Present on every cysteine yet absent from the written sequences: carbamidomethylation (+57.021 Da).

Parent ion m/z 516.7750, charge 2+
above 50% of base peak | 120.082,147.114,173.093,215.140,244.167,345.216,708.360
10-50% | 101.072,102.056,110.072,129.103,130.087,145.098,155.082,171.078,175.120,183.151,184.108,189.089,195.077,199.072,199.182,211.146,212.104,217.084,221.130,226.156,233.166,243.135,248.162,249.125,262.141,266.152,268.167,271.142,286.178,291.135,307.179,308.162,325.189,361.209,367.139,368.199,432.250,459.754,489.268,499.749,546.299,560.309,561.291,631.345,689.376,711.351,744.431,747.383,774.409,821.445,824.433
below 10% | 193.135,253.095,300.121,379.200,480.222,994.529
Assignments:
102.056	imm(E)
120.082	imm(F)
129.103	y1-H2O
130.087	y1-NH3
147.114	y1
184.108	a2
195.077	b2-NH3
212.104	b2
226.156	y2-H2O
244.167	y2
307.179	b3-H2O
308.162	b3-NH3
325.189	b3
345.216	y3
432.250	y4
459.754	y8 2+
561.291	y5
708.360	y6
821.445	y7
Rank 1: NPLFESTPK
Confidence: 0.99
Modifications: none
Residues whose order the peaks leave open: none
Probable co-eluting peptide: TALLAAGAVDK [z=2] - b2 173.093, y2 262.141, b3 286.178, y3 361.209, y5 489.268, y6 560.309, y7 631.345, y8 744.431

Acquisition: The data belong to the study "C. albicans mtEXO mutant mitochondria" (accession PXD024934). The analysed material came from Candida albicans. Conditions of this sample: material: isolated mitochondria; extract: FASP trypsin digest. Protease used: trypsin. Instrument used: LTQ Orbitrap Elite. Fragmentation used: HCD.